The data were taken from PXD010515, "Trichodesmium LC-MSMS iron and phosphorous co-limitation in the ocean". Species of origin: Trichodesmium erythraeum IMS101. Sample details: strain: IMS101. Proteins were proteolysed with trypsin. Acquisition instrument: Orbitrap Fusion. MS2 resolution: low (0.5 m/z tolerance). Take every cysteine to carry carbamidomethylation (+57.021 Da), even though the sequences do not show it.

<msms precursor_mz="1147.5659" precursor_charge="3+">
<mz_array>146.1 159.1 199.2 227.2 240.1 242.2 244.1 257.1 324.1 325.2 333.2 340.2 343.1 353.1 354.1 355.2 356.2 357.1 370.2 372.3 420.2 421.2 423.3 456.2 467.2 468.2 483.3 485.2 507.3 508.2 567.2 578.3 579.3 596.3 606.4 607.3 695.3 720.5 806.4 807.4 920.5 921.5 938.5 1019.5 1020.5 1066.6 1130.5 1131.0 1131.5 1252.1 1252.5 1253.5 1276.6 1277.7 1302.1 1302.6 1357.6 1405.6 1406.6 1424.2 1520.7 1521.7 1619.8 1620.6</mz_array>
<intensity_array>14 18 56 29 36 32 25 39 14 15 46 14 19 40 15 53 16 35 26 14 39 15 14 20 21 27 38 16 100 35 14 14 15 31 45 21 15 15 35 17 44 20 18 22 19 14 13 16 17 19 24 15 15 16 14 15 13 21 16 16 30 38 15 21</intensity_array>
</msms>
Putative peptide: ILQQLDQVNESLSESHVDEEQVNSLVSSWK
Confidence: very high
Mass error: +0.4 ppm
Share of listed intensity explained: 56%
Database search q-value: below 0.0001
Protein match: Phosphoenolpyruvate carboxylase (ppc, Q117S5)
Location: 215-244
Organism: Trichodesmium erythraeum
Residues whose order the peaks leave open: D6-Q7, N9-E10, S11-H16, E20-Q21, S24-L25, W29-K30
Ion assignments:
m/z 159.1: W immonium
m/z 199.2: a2
m/z 227.2: b2
m/z 242.2: b4++
m/z 333.2: y2
m/z 355.2: b3
m/z 356.2: b3 isotope
m/z 420.2: y3
m/z 421.2: y3 isotope
m/z 483.3: b4
m/z 507.3: y4
m/z 508.2: y4 isotope
m/z 578.3: b5-H2O
m/z 579.3: b5-NH3
m/z 596.3: b5
m/z 606.4: y5
m/z 607.3: y5 isotope
m/z 806.4: y7
m/z 807.4: y7 isotope
m/z 920.5: y8
m/z 938.5: b8
m/z 1019.5: y9
m/z 1131.0: y20++
m/z 1252.1: y22++ or b22-H2O++
m/z 1276.6: y11
m/z 1302.1: y23++
m/z 1405.6: y12
m/z 1406.6: y12 isotope
m/z 1520.7: y13
m/z 1619.8: y14